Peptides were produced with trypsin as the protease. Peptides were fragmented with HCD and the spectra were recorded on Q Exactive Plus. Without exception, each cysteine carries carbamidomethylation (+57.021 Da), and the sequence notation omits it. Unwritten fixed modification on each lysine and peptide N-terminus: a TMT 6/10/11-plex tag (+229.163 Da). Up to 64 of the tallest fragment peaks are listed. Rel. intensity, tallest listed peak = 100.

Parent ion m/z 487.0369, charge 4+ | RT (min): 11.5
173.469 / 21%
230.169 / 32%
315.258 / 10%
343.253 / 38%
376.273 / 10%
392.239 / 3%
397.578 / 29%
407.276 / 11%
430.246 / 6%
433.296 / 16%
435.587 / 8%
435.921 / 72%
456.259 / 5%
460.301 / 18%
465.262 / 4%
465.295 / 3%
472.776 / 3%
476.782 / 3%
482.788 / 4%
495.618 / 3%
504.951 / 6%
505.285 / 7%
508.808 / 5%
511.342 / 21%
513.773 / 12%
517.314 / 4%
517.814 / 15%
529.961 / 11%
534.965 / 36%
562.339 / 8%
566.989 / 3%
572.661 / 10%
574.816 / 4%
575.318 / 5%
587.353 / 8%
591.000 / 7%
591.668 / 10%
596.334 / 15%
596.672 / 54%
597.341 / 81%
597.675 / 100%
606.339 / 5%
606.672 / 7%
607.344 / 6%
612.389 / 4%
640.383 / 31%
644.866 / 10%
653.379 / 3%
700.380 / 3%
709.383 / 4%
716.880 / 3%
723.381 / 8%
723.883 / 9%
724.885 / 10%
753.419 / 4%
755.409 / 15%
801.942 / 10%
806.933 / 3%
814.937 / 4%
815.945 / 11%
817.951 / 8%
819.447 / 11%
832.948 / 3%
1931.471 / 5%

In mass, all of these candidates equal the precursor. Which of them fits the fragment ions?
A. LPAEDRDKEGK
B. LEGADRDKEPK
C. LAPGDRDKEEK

Option: A; peptide: LPAEDRDKEGK.

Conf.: very strong
Identified fragments: 435.92 y7^3+ | 343.25 b1 | 534.97 y10^3+ | 230.17 intact tag | 640.38 b4 | 397.58 y6^3+ | 511.34 b3 | 460.30 y4^2+ | 433.30 y2 | 755.41 b5 | 517.81 y5^2+ | 513.77 b7^2+ | 801.94 y10^2+ | 315.26 a1 | 644.87 y7-17^2+ | 376.27 y1 | 562.34 y3 | 587.35 y6-17^2+ | 505.29 b9^3+ iso1 | 504.95 b9^3+ | 508.81 y5-18^2+ | 456.26 b6^2+ | 753.42 y9^2+ | 709.38 y8-17^2+ | 612.39 a4 | 653.38 y7^2+